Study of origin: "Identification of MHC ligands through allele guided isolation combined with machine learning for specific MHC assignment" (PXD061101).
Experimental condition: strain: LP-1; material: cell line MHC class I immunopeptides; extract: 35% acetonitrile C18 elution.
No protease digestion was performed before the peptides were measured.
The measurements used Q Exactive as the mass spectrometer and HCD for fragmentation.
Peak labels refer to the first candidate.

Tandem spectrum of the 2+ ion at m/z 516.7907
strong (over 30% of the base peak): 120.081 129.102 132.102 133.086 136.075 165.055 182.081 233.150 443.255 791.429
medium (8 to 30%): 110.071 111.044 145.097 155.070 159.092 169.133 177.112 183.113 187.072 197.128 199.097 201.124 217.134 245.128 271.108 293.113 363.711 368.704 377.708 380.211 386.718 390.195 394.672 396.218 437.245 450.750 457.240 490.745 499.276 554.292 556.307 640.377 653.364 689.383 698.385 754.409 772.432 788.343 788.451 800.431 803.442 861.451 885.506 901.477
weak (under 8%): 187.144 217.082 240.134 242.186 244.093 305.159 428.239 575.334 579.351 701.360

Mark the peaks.
132.102: y(1) +L; 233.150: y(2) +T; 575.334: y(5) +KDV; 689.383: y(6) +N; 788.451: y(7) +V; 885.506: y(8) +P; 443.255: y(8)++; 245.128: b(2) +FP; 701.360: b(6); 800.431: b(7) +V; 901.477: b(8) +T; 217.134: a(2); 772.432: a(7); 457.240: internal VNKD; 554.292: internal PVNKD; 653.364: internal PVNKDV; 120.081: immonium F

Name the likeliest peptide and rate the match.
FPVNKDVTL
Probability: 99%

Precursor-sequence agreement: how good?
m/z calculated: 516.7898. Resulting error: +1.6 ppm.

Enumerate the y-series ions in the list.
y1, y2, y5, y6, y7 and y8.

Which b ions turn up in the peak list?
b2, b6, b7 and b8.

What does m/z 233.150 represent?
Peak m/z 233.150 -> y(2): the last 2 residues (TL), charge 1+.